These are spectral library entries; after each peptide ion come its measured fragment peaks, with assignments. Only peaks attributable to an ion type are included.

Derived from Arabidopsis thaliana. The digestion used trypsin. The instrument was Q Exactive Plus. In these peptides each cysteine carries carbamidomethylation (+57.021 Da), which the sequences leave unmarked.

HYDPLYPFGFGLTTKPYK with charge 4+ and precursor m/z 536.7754
<pre>
110.07 182 = immonium H
120.08 929 = immonium F
129.10 345 = y1-H2O
130.09 91 = y1-NH3
136.07 1000 = immonium Y
147.11 206 = y1
301.13 132 = b2
302.15 75 = int(PFG)
310.17 146 = y2
318.18 120 = int(FGL)
398.14 91 = b3-H2O
407.22 122 = y3
416.15 162 = b3
513.20 97 = b4
626.29 285 = b5
737.42 83 = y6
789.35 68 = b6
907.51 60 = y8
1111.62 80 = y10
</pre>
Estimated probability: 99%

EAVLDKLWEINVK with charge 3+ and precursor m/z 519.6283
<pre>
102.06 155 = a1
129.10 1000 = y1-H2O
130.09 201 = y1-NH3
147.11 355 = y1
159.09 353 = immonium W
173.09 302 = a2
183.08 237 = b2-H2O
201.09 216 = b2
246.18 105 = y2
282.14 122 = b3-H2O
343.19 69 = y3-NH3
357.21 211 = int(LDK)
360.22 200 = y3
376.22 122 = b7-H2O²⁺
429.21 59 = int(LWE)
470.29 186 = int(LDKL)
473.31 236 = y4
515.30 122 = y8²⁺
572.81 116 = y9²⁺
602.35 325 = y5
629.36 178 = y10²⁺
751.43 63 = b7-H2O
788.42 597 = y6
901.50 327 = y7
1144.64 61 = y9
</pre>
Estimated probability: 99%